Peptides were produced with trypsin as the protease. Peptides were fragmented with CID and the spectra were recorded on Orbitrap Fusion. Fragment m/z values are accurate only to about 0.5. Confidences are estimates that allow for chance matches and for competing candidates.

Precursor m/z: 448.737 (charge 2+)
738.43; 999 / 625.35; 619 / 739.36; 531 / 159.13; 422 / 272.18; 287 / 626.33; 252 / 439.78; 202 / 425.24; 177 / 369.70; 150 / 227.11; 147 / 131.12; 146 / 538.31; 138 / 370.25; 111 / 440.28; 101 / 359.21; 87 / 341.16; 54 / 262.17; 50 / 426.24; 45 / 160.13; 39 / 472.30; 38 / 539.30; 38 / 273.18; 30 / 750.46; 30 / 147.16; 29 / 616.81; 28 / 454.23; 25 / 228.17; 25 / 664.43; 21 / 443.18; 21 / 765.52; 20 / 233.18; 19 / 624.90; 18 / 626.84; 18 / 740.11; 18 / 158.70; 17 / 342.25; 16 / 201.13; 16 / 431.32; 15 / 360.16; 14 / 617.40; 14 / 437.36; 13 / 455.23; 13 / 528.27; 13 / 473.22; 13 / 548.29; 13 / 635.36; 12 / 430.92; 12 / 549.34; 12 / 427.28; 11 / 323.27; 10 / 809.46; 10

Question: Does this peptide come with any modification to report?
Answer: Nope.

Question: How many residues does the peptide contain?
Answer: Number of residues: 8.

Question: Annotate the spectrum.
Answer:
mz,ion
147.16,y1 +K
262.17,y2 +D
425.24,y3 +Y
538.31,y4 +I
625.35,y5 +S
738.43,y6 +L
369.70,y6++
159.13,b2 +SA
272.18,b3 +L
359.21,b4 +S
472.30,b5 +I
750.46,b7 +YD
341.16,b4-H2O
454.23,b5-H2O
131.12,a2
439.78,precursor-H2O++
360.16,b4 iso1
426.24,y3 iso1
473.22,b5 iso1
539.30,y4 iso1
626.33,y5 iso1
739.36,y6 iso1

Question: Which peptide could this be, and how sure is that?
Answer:
1. SALSIYDK: 99%

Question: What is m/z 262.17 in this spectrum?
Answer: The ion observed at m/z 262.17 is y2. It represents the last 2 residues (DK), charge 1+.